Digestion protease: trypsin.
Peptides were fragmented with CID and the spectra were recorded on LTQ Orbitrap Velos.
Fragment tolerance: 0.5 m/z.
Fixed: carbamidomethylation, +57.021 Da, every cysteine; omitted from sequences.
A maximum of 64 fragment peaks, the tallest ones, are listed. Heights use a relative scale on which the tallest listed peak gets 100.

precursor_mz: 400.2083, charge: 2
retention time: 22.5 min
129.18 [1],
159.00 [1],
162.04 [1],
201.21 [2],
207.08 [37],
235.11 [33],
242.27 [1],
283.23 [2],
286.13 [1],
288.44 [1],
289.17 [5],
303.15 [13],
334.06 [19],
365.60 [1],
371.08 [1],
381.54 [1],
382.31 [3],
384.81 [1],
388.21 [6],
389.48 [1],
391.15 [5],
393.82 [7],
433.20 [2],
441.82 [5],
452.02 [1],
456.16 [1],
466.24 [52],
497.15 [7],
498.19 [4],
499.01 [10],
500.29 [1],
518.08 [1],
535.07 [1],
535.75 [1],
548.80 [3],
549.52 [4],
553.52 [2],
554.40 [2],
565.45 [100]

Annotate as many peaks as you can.
303.15: y3 +GAR, 466.24: y4 +Y, 565.45: y5 +V, 283.23: y5²⁺, 235.11: b2 +SF, 334.06: b3 +V, 497.15: b4 +Y, 207.08: a2, 391.15: precursor-H2O²⁺

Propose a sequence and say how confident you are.
  SFVYGAR, firm, 98%